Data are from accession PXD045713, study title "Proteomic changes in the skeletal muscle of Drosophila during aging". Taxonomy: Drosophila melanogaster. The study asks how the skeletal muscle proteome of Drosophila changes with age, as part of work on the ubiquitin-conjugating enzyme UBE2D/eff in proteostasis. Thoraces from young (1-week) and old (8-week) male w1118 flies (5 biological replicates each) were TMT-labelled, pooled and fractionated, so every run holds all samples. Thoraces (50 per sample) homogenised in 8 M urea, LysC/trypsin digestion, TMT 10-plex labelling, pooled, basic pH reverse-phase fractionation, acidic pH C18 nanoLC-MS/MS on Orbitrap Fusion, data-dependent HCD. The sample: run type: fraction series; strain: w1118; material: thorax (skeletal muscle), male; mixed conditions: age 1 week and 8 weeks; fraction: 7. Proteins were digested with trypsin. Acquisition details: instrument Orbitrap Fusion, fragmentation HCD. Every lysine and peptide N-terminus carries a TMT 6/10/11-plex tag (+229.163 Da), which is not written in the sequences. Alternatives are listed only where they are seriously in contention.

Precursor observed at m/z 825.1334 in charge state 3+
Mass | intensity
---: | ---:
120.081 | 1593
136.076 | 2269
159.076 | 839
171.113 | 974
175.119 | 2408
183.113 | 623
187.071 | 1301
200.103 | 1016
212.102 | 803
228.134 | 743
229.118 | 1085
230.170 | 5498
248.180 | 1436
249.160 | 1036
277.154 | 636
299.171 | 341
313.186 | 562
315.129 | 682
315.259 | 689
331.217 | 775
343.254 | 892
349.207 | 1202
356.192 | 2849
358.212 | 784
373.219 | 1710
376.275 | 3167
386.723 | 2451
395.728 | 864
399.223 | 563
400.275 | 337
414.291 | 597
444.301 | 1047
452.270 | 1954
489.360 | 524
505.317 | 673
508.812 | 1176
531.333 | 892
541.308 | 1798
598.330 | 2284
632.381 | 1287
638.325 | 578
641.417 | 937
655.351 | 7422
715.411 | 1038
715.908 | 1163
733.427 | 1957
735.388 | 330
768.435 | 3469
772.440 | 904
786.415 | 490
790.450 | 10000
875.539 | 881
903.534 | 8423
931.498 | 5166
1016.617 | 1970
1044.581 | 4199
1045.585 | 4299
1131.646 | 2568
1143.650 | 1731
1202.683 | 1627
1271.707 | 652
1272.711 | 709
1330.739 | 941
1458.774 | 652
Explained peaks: {"790.450": "b_6", "903.534": "b_7", "655.351": "y_7", "230.170": "cleaved tag", "931.498": "y_9", "1045.585": "y_10+i", "1044.581": "y_10", "768.435": "y_8", "356.192": "y_3-NH3", "1131.646": "b_9", "175.119": "y_1", "598.330": "y_6", "136.076": "Imm-Y", "1016.617": "b_8", "733.427": "b_5", "541.308": "y_5", "1143.650": "y_11", "373.219": "y_3", "1202.683": "b_10", "187.071": "int. DA", "632.381": "b_4", "229.118": "int. LD", "444.301": "b_2", "715.411": "b_5-H2O", "249.160": "int. LY-CO", "200.103": "int. AQ", "171.113": "int. GL", "1330.739": "b_11", "772.440": "b_6-H2O", "531.333": "b_3", "875.539": "a_7", "159.076": "int. TG", "212.102": "int. GGP", "331.217": "b_1", "228.134": "int. QV", "1272.711": "y_12+i", "315.129": "int. DAQ", "1271.707": "y_12", "277.154": "int. LY", "638.325": "y_7-NH3", "399.223": "int. GLLD", "299.171": "int. AQV"}
Sequence: TLSTTGLLDAQVLYLGGPAPTR
Estimated confidence: confident
Calculated monoisotopic mass: 2472.3791 Da
Intensity explained: 80%
Backbone bonds with an ion: 19 of 21
Source protein: Protein crumbs (crb, P10040)
Location: 1369-1390
Precursor neutral mass: 2472.378 Da
Order not shown by the fragments: P18-A19, P20-T21